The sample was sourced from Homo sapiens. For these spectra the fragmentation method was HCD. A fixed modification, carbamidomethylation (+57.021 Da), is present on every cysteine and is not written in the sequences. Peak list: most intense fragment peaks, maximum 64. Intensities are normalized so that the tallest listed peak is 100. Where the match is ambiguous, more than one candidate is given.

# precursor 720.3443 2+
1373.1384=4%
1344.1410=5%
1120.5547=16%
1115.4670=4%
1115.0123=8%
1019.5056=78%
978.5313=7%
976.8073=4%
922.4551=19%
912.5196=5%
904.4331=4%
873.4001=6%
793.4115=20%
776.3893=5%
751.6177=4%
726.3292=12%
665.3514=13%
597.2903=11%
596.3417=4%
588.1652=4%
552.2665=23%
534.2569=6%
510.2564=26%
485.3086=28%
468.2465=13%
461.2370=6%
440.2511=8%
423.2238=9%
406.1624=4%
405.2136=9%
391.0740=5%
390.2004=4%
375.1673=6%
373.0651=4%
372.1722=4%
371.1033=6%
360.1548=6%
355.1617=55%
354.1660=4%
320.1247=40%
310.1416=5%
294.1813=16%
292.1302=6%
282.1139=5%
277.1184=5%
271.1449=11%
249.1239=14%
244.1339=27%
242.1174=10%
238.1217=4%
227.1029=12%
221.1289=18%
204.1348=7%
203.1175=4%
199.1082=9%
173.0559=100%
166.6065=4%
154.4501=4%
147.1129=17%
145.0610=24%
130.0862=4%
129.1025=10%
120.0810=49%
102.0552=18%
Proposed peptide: [Carbamyl]-EFTPEQIEEFK
Conf.: very high
Error: +8.6 ppm
Share of listed intensity explained: 75%
Cleavages seen: 10 of 10
Protein: Myosin light chain 3 (MYL3, P08590)
Protein's organism: Homo sapiens
What each peak is: 147.1129 [y(1)] | 294.1813 [y(2)] | 423.2238 [y(3)] | 552.2665 [y(4)] | 665.3514 [y(5)] | 793.4115 [y(6)] | 922.4551 [y(7)] | 1019.5056 [y(8)] | 510.2564 [y(8)^2] | 1120.5547 [y(9)] | 173.0559 [b(1)] | 320.1247 [b(2)] | 129.1025 [y(1)-H2O] | 130.0862 [y(1)-NH3] | 405.2136 [y(3)-H2O] | 534.2569 [y(4)-H2O] | 776.3893 [y(6)-NH3] | 145.0610 [a(1)] | 292.1302 [a(2)] | 199.1082 [internal TP] | 221.1289 [internal FT-CO] | 227.1029 [internal PE] | 249.1239 [internal FT] | 277.1184 [internal EF] | 355.1617 [internal PEQ] | 406.1624 [internal EEF] | 468.2465 [internal PEQI] | 597.2903 [internal PEQIE] | 726.3292 [internal PEQIEE] | 102.0552 [imm E] | 120.0810 [imm F]